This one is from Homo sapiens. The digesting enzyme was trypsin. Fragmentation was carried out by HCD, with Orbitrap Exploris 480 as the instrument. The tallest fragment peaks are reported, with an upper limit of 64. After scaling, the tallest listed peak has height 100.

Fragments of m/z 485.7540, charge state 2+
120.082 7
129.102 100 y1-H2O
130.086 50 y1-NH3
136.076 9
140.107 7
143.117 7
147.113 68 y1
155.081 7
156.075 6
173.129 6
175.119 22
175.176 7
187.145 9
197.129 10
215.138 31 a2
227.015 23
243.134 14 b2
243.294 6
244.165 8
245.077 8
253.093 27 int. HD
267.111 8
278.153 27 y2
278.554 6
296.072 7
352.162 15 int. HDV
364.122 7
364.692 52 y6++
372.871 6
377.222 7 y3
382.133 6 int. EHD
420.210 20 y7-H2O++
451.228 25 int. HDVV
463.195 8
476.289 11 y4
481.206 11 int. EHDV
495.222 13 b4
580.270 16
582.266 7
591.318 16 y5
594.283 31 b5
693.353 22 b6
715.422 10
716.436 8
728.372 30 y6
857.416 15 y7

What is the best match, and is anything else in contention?
IEHDVVMK [0.99]

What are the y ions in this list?
y1, y2, y3, y4, y5, y6 and y7.

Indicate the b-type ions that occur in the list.
b2, b4, b5 and b6.